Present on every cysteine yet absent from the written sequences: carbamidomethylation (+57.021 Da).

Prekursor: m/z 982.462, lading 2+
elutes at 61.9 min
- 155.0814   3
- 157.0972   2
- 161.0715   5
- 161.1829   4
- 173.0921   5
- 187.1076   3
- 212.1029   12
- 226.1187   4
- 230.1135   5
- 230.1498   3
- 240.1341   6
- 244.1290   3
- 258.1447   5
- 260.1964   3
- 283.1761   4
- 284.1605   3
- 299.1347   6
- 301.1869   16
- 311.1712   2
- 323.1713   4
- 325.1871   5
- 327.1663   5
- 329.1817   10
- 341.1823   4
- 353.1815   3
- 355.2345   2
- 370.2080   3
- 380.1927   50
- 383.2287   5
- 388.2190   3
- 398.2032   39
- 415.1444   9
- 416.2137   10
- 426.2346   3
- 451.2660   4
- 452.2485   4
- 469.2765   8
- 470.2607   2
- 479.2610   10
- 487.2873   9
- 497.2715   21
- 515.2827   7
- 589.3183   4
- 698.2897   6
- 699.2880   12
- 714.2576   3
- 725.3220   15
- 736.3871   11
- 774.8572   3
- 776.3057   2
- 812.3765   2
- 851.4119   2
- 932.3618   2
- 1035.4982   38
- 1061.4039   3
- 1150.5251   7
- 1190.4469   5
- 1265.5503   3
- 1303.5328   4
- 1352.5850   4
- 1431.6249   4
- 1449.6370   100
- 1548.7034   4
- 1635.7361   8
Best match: ATGVSVPSDDPSDFAEELK - 0.99
Theoretical neutral mass: 1962.9058 Da
Matched intensity: 70%
Cleavages seen: 13 of 18
Protein's organism: Porites lobata
Residues the ladder does not order: A1-T2, P11-S12, A15-E17, L18-K19
What each peak is:
- 155.0814   3 [b2-H2O]
- 157.0972   2 [internal GV]
- 161.0715   5 [none]
- 161.1829   4 [none]
- 173.0921   5 [b2]
- 187.1076   3 [internal VS]
- 212.1029   12 [b3-H2O]
- 226.1187   4 [internal GVS-H2O]
- 230.1135   5 [b3]
- 230.1498   3 [none]
- 240.1341   6 [internal TGV-H2O]
- 244.1290   3 [internal GVS]
- 258.1447   5 [internal TGV]
- 260.1964   3 [y2]
- 283.1761   4 [none]
- 284.1605   3 [internal SVP]
- 299.1347   6 [none]
- 301.1869   16 [a4]
- 311.1712   2 [b4-H2O]
- 323.1713   4 [none]
- 325.1871   5 [none]
- 327.1663   5 [none]
- 329.1817   10 [b4]
- 341.1823   4 [none]
- 353.1815   3 [none]
- 355.2345   2 [none]
- 370.2080   3 [none]
- 380.1927   50 [none]
- 383.2287   5 [internal VSVP]
- 388.2190   3 [a5]
- 398.2032   39 [b5-H2O]
- 415.1444   9 [internal PSDD]
- 416.2137   10 [b5]
- 426.2346   3 [none]
- 451.2660   4 [none]
- 452.2485   4 [none]
- 469.2765   8 [none]
- 470.2607   2 [none]
- 479.2610   10 [none]
- 487.2873   9 [a6]
- 497.2715   21 [b6-H2O]
- 515.2827   7 [b6]
- 589.3183   4 [y5]
- 698.2897   6 [none]
- 699.2880   12 [none]
- 714.2576   3 [none]
- 725.3220   15 [y13++]
- 736.3871   11 [y6]
- 774.8572   3 [y14++]
- 776.3057   2 [none]
- 812.3765   2 [none]
- 851.4119   2 [y7]
- 932.3618   2 [none]
- 1035.4982   38 [y9]
- 1061.4039   3 [none]
- 1150.5251   7 [y10]
- 1190.4469   5 [none]
- 1265.5503   3 [y11]
- 1303.5328   4 [none]
- 1352.5850   4 [y12]
- 1431.6249   4 [y13-H2O]
- 1449.6370   100 [y13]
- 1548.7034   4 [y14]
- 1635.7361   8 [y15]

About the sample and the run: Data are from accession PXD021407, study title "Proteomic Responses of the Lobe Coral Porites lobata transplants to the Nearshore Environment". The specimen is from Porites lobata. Recorded for this sample: material: coral fragment; extract: host S9 post-mitochondrial protein fraction, tryptic digest. Cleaved with trypsin. Acquisition: HCD on Q Exactive.